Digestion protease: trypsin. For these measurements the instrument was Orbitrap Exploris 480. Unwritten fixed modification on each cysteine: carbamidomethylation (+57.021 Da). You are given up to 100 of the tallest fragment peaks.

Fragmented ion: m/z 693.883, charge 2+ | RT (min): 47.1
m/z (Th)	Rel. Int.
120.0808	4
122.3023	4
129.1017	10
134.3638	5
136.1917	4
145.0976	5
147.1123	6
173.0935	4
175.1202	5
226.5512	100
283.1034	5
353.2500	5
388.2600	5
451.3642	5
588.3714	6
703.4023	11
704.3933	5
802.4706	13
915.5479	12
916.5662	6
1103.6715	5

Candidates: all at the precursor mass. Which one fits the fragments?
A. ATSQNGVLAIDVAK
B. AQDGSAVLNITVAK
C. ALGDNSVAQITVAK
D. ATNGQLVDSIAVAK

D
Compare the matched b and y ions: 2 for A, 1 for B, 1 for C and 7 for D.

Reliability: very strong
Matched peaks: 147.1123 y1, 388.2600 y4, 588.3714 y6, 703.4023 y7, 802.4706 y8, 915.5479 y9, 173.0935 b2, 129.1017 y1-H2O, 145.0976 a2